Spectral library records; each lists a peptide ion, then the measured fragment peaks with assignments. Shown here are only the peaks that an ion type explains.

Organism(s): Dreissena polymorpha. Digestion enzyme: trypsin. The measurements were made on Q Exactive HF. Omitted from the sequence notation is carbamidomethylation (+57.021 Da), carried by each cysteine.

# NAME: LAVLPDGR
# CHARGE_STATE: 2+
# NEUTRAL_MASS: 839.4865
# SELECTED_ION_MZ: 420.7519
m/z,I,Ion
70.066,24.0,imm P
72.082,30.0,imm V
86.097,100.0,imm L/I
88.040,1.8,imm D
112.087,3.8,imm R-17
143.118,28.1,int(AV-28)
157.134,5.6,a2
158.093,1.7,y1-17
171.113,9.4,int(AV)
175.119,20.8,y1
185.128,10.2,b2
185.165,23.9,int(VL-28)
213.160,6.0,int(VL)
232.141,11.5,y2
444.220,9.1,y4
557.306,4.9,y5
$$$$
Reliability: 95%

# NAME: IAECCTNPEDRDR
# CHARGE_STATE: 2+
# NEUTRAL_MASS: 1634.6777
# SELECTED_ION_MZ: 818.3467
m/z,I,Ion
133.042,6.9,imm C(cam)
157.133,20.1,a2
175.119,100.0,y1
185.127,26.2,b2
272.135,10.1,y2-18
290.145,6.8,y2
321.067,8.0,int(CC)
428.232,25.4,y3-18
429.223,9.0,y3-17
446.247,11.4,y3
474.202,7.6,b4
561.278,11.2,y4
661.761,28.9,y10^2
761.801,10.6,y12^2
770.341,48.7,y6-17
809.334,9.5,precursor-18^2
809.831,13.9,precursor-17^2
884.394,8.7,y7-17
985.430,9.1,y8-17
1461.564,30.4,b12
1462.565,38.5,b12 13C
$$$$
Reliability: 99%

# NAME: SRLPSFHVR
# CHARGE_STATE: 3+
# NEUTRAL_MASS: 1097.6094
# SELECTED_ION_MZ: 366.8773
m/z,I,Ion
86.097,100.0,imm L/I
110.072,40.5,imm H
112.087,4.7,imm R-17
120.081,68.8,imm F
157.097,3.6,int(PS-28)
158.093,4.4,y1-17
175.119,47.4,y1
185.091,4.2,int(PS)
206.127,23.5,y3^2
209.140,5.1,int(HV-28)
227.114,15.6,b2-17
237.134,6.5,int(HV)
244.140,22.3,b2
257.161,4.6,y2-17
274.187,27.5,y2
279.662,2.1,y4^2
285.135,3.5,int(FH)
329.229,7.9,a3
357.224,24.5,b3
371.702,3.2,y6^2
394.220,3.4,y3-17
411.245,26.9,y3
513.316,11.8,a5
523.298,7.7,b5-18
541.308,13.7,b5
558.315,7.2,y4
645.345,7.5,y5
660.381,10.9,a6
688.381,3.6,b6
$$$$
Reliability: 99%

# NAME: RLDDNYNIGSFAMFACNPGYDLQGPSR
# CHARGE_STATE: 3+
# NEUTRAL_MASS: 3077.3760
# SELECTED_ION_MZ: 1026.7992
m/z,I,Ion
219.112,4.6,int(FA)
242.150,6.6,int(LQ)
275.081,7.0,int(CN)
350.154,4.8,int(FAM)
359.204,7.4,y3
363.167,3.7,int(GSFA)
385.219,6.3,b3
416.225,37.1,y4
433.171,8.9,int(PGYD)
446.202,3.2,b7^2
500.247,12.9,b4
502.744,9.5,b8^2
531.254,5.6,b9^2
544.285,12.3,y5
545.272,17.5,y10^2
565.766,7.4,b10-18^2
574.770,4.7,b10^2
614.290,4.6,b5
639.297,8.9,b11-18^2
657.369,33.3,y6
674.318,5.0,int(PGYDLQ)
675.314,7.6,b12-17^2
683.823,11.4,b12^2
772.397,18.8,y7
777.350,8.0,b6
891.395,23.8,b7
935.459,15.5,y8
976.487,12.0,a8
992.480,18.6,y9
1004.480,20.5,b8
1061.497,8.7,b9
1063.955,5.7,b19-17^2
1071.518,5.4,y10-18
1072.518,6.6,y10-18 13C
1089.532,100.0,y10
1130.524,23.6,b10-18
1148.533,16.1,b10
1186.551,5.3,y11-17
1203.575,24.3,y11
1267.604,5.9,a11
1295.606,9.6,b11
1338.637,6.7,a12
1346.574,6.1,y12-17
1363.607,28.6,y12
1366.637,25.5,b12
1434.643,23.5,y13
1469.689,9.3,a13
1497.680,22.5,b13
1581.717,14.2,y14
1616.761,4.9,a14
1644.747,7.1,b14
1712.762,5.9,y15
1715.791,9.4,b15
$$$$
Reliability: 99%

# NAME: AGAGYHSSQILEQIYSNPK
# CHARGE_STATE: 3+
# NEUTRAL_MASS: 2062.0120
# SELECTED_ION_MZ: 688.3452
m/z,I,Ion
147.113,18.5,y1
215.139,12.7,int(LE-28)
226.155,20.9,y2-18
240.098,23.6,int(EQ-18)
243.132,18.2,int(LE)
244.165,80.4,y2
258.108,15.3,int(EQ)
341.182,15.8,y3-17
353.181,14.3,int(LEQ-18)
358.208,20.9,y3
371.192,17.3,int(LEQ)
421.184,8.8,b9-18^2
428.214,8.4,y4-17
430.188,13.0,b9^2
445.241,37.2,y4
557.249,18.7,b6
608.304,90.2,y5
644.274,14.5,b7
713.302,10.2,b8-18
721.388,40.1,y6
731.311,14.1,b8
832.414,26.6,y7-17
841.358,37.5,b9-18
849.448,30.7,y7
859.369,100.0,b9
944.457,20.2,a10
960.477,11.2,y8-18
972.453,87.4,b10
978.490,39.7,y8
1085.543,19.6,b11
1091.565,14.0,y9
1214.584,13.5,b12
$$$$
Reliability: 99%

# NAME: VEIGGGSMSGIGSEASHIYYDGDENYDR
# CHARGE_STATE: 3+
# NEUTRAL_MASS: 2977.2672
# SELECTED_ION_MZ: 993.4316
m/z,I,Ion
229.118,100.0,b2
315.166,2.6,int(SGIG)
555.242,2.6,int(IYYD)
567.251,13.1,y4
696.297,32.7,y5
826.383,4.8,b18-18^2
868.344,65.8,y7
983.366,26.6,y8
995.902,17.3,y17^2
1052.436,3.1,y18^2
1080.951,18.8,y19^2
1115.474,4.9,y20-18^2
1124.478,22.9,y20^2
1146.433,41.4,y9
1197.509,3.5,b24-18^2
1233.513,3.7,y22^2
1290.533,4.1,y24^2
1291.034,7.8,y24^2 13C
1309.500,93.1,y10
1319.039,22.9,y25^2
1375.605,5.0,y26^2
1422.583,33.1,y11
1559.658,17.2,y12
1646.682,17.4,y13
1717.710,11.2,y14
1990.824,14.3,y17
$$$$
Reliability: 99%